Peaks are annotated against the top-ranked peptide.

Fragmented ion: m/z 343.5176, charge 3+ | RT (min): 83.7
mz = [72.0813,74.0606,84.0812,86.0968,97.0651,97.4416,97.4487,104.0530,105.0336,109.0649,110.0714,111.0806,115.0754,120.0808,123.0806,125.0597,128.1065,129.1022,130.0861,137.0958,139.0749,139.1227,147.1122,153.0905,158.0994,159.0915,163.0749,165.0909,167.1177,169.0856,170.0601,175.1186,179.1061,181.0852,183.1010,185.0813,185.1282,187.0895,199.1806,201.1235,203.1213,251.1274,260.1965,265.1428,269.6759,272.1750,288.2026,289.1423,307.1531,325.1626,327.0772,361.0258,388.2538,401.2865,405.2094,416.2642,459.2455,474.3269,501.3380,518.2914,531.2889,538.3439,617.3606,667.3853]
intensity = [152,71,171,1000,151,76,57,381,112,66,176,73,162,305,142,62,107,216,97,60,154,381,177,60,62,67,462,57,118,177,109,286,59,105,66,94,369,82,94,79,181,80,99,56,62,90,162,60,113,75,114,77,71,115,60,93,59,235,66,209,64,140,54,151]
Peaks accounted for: 72.0813 (immonium V) | 86.0968 (immonium L/I) | 104.0530 (immonium M) | 110.0714 (immonium H) | 175.1186 (y1) | 269.6759 (y4++) | 288.2026 (y2) | 401.2865 (y3) | 538.3439 (y4) | 667.3853 (y5)
Proposed sequence: MMVEHLLR, secure
Calculated mass: 1027.5307 Da
Cleavages seen: 5 of 7
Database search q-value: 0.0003
Species: Mus musculus

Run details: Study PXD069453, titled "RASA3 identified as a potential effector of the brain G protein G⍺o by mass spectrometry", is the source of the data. The specimen is from Mus musculus. Conditions of this sample: material: whole brain lysate immunoprecipitate; treatment: anti-Gαo IP, GDP; dose: 100 µM nucleotide; extract: gel plug in-gel tryptic digest. Protease: trypsin. Mass spectrometer: Q Exactive Plus. Fragmentation method: HCD.